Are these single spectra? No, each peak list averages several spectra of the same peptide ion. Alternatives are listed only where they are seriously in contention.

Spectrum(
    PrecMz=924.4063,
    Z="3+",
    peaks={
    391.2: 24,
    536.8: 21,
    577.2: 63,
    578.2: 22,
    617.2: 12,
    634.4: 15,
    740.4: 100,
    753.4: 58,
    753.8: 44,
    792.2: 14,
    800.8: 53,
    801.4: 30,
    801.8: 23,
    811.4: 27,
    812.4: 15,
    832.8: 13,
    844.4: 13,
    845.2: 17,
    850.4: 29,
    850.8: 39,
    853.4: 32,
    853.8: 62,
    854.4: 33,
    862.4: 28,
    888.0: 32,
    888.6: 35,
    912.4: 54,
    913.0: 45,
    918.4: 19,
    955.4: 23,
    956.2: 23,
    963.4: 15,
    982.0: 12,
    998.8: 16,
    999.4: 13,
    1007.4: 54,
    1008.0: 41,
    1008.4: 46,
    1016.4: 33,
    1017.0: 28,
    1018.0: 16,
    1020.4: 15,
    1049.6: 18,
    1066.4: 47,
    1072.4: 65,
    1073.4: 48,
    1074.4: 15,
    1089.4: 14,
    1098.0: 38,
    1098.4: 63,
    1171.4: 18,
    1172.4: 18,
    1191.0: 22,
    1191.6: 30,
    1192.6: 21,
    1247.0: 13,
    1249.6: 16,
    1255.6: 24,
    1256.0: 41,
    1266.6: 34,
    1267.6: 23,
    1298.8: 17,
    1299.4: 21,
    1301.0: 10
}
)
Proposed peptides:
1) NEGLDGFEGFSIGNYVC(+57.02)TAYWESR (90%)
Modifications: carbamidomethylation on C17; Calculated mass: 2770.1969 Da; Share of listed intensity explained: 55%; Backbone bonds with an ion: 12 of 23
Assignments: y5 = 740.4, y8 = 1072.4, y4 = 577.2, b20²⁺ = 1098.4, y14²⁺ = 853.8, y12²⁺ = 753.4, y7 = 912.4, b19-H2O²⁺ = 1007.4, b15²⁺ = 800.8, y8 13C = 1073.4, b10 = 1066.4, b22²⁺ = 1256.0, b16²⁺ = 850.8, b12 = 1266.6, b19²⁺ = 1016.4, b8 = 862.4, y6 = 811.4, y3 = 391.2, y16²⁺ = 955.4, b12 13C = 1267.6, b21²⁺ = 1191.0, y4 13C = 578.2, y8²⁺ = 536.8, y9 = 1171.4, y17²⁺ = 1020.4, y6 13C = 812.4, b8-H2O or y14-H2O²⁺ = 844.4

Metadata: The material is from Danio rerio. The peptide ions were fragmented by CID. Expect fragment mass errors of up to 0.5 m/z.